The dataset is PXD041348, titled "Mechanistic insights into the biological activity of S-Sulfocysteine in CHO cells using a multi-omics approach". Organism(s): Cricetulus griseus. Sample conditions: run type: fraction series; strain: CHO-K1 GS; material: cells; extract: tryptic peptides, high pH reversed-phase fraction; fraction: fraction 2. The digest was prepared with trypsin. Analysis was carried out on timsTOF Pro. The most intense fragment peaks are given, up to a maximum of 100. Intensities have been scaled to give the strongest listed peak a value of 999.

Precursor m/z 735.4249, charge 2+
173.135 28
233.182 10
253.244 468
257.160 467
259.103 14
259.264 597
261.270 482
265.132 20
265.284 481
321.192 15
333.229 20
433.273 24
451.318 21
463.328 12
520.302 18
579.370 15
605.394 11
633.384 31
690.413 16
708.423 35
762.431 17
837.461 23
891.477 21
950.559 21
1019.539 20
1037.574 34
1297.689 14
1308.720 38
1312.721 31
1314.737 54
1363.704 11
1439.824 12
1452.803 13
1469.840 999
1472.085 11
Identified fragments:
451.318	y1+ +K(+304.21)
579.370	y2+ +Q
708.423	y3+ +E
837.461	y4+ +E
950.559	y5+ +L
1037.574	y6+ +S
433.273	b1+ +(+304.21)-Q
520.302	b2+ +S
633.384	b3+ +L
762.431	b4+ +E
891.477	b5+ +E
1019.539	b6+ +Q
690.413	y3-H2O+
605.394	a3+
1469.840	precursor+
Peptide: (+304.21)-QSLEEQK(+304.21)
Confidence: 90%
PTMs: a TMTpro tag on the N-terminus and a TMTpro tag on K7 | Molecular formula: C51[13C]14H110N12[15N]4O21 | Calculated mass: 1468.8383 Da | Precursor mass error: -2.0 ppm | Share of listed intensity explained: 32% | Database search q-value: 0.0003 | Precursor neutral mass: 1468.835 Da